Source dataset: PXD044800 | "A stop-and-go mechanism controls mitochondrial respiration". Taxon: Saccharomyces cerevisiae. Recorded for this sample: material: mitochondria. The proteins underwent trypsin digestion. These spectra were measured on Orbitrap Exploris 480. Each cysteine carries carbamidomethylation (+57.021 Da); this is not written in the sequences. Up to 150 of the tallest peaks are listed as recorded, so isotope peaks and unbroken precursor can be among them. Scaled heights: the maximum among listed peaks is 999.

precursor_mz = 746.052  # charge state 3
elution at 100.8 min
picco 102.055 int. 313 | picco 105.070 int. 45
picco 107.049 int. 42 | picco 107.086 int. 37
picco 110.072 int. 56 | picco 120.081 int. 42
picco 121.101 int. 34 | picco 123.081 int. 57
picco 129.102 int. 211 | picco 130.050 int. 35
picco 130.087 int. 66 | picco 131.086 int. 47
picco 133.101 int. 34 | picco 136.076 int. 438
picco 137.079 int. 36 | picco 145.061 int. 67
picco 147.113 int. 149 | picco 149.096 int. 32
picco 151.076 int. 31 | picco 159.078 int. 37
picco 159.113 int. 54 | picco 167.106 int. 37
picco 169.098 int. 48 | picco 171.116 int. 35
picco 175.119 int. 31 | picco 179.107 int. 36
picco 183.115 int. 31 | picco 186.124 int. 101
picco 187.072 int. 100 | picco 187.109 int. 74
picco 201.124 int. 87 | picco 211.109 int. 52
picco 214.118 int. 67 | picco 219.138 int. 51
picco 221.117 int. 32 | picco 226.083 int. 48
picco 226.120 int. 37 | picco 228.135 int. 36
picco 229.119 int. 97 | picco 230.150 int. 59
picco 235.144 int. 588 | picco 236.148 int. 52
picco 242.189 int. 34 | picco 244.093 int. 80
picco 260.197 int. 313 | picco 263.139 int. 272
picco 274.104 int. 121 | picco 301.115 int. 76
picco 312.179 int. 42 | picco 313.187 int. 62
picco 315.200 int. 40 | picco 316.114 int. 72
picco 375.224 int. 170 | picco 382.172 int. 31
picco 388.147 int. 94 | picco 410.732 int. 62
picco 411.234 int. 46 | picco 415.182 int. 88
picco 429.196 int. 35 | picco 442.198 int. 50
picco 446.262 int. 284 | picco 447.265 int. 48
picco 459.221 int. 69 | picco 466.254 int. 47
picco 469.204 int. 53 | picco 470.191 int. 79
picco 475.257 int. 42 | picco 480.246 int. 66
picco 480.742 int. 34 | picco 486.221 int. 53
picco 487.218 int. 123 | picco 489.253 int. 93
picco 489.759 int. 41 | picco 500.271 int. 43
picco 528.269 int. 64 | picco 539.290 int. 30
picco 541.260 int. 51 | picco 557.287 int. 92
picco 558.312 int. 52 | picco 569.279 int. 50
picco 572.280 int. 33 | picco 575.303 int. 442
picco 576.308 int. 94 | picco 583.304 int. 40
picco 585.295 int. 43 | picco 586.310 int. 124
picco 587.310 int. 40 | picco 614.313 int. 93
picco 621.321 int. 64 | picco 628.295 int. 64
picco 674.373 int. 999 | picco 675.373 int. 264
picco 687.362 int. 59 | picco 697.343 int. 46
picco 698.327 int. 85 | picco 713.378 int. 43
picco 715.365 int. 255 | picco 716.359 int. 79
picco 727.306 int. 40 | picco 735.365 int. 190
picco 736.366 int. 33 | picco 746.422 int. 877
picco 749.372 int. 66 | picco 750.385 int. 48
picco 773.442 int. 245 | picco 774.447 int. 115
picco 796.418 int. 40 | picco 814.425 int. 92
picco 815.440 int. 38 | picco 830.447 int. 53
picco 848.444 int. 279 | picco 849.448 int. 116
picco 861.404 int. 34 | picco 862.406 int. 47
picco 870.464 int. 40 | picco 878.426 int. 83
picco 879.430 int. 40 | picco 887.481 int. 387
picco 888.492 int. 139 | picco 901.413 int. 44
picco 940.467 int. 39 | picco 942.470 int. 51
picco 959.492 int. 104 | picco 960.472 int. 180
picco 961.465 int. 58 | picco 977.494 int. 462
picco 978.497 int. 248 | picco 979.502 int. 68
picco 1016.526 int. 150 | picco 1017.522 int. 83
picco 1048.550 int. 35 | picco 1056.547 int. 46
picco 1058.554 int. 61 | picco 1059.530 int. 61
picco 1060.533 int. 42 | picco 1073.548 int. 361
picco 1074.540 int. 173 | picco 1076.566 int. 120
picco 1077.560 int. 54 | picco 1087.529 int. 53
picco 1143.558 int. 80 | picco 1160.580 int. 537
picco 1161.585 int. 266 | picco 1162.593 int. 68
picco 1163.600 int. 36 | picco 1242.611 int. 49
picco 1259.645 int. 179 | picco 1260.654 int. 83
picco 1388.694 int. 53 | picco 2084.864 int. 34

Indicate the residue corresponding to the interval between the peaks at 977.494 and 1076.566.
The spacing comes out at 99.072. That corresponds to valine (V), residue mass 99.068.

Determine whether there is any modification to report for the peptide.
Modifications to report: none.

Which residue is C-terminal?
Lysine, symbol K.

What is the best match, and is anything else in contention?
{"VYTKENLEVSGENVVEADLK": 0.99}

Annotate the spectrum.
102.055 imm(E), 129.102 y1-H2O+, 130.087 y1-NH3+, 136.076 imm(Y), 137.079 imm(Y) iso1, 145.061 SG internal, 147.113 y1+, 159.078 GE-CO internal, 159.113 VS-CO internal, 169.098 VS-H2O internal, 179.107 y3-H2O++, 186.124 NV-CO internal, 187.072 GE internal, 187.109 VS internal, 201.124 EV-CO internal, 211.109 EV-H2O internal, 214.118 NV internal, 226.083 EN-H2O internal, 228.135 NL internal, 229.119 EV internal, 230.150 TK internal, 235.144 a2+, 236.148 a2+ iso1, 242.189 y2-H2O+, 244.093 EN internal, 260.197 y2+, 263.139 b2+, 274.104 SGE internal, 301.115 GEN internal, 313.187 NVV internal, 316.114 EAD internal, 375.224 y3+, 388.147 SGEN internal, 415.182 VEAD internal, 429.196 EADL internal, 446.262 y4+, 447.265 y4+ iso1, 475.257 b4-NH3+, 480.246 b8-H2O++, 486.221 ENLE internal, 489.253 b8++, 489.759 b8++ iso1, 528.269 y10-H2O++, 557.287 y5-H2O+, 572.280 y11-NH3++, 575.303 y5+, 576.308 y5+ iso1, 621.321 b5+, 674.373 y6+, 675.373 y6+ iso1, 735.365 b6+, 736.366 b6+ iso1, 773.442 y7+, 774.447 y7+ iso1, 830.447 b7-H2O+, 848.444 b7+, 849.448 b7+ iso1, 870.464 y8-NH3+, 887.481 y8+, 888.492 y8+ iso1, 959.492 b8-H2O+, 960.472 b8-NH3+, 977.494 b8+, 978.497 b8+ iso1, 979.502 b8+ iso2, 1016.526 y9+, 1017.522 y9+ iso1, 1058.554 b9-H2O+, 1059.530 b9-NH3+, 1060.533 b9-NH3+ iso1, 1073.548 y10+, 1076.566 b9+, 1077.560 b9+ iso1, 1143.558 y11-NH3+, 1160.580 y11+, 1161.585 y11+ iso1, 1162.593 y11+ iso2, 1163.600 y11+ iso3, 1242.611 y12-NH3+, 1259.645 y12+, 1260.654 y12+ iso1, 1388.694 y13+

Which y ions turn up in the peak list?
y1, y2, y3, y4, y5, y6, y7, y8, y9, y10, y11, y12 and y13.